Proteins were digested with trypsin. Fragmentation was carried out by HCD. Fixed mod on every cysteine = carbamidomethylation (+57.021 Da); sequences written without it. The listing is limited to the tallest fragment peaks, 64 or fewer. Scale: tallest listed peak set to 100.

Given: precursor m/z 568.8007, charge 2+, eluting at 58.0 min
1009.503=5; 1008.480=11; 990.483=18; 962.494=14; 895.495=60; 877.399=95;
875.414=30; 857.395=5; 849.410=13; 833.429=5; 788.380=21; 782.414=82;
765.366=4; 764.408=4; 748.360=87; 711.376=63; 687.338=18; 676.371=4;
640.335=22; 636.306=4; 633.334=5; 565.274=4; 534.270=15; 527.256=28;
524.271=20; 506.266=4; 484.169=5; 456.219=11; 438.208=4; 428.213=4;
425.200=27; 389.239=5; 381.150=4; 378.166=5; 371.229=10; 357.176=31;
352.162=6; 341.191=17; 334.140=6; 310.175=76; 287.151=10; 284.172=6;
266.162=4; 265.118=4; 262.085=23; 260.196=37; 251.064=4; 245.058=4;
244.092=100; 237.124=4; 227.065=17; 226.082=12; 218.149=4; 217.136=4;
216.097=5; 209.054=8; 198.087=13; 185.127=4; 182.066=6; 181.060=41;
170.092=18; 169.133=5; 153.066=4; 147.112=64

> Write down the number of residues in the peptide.
Number of residues: 9.

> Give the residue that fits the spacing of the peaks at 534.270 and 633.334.
The gap comes to 99.064. The residue that fits is valine (V), residue mass 99.068.

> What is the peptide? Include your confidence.
FRTEVDELK - 99%

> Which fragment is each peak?
877.399 = b7, 748.360 = b6, 147.112 = y1, 260.196 = y2, 990.483 = b8, 534.270 = b4, 962.494 = a8, 849.410 = a7, 371.229 = y3-H2O, 287.151 = b2-NH3, 633.334 = b5, 389.239 = y3, 833.429 = y7
Likely co-fragmented peptide: NM(ox)STYVDYK, charge 2, m/z 568.75; its peaks: 262.085 = b2, 310.175 = y2, 425.200 = y3, 524.271 = y4, 788.380 = y6, 875.414 = y7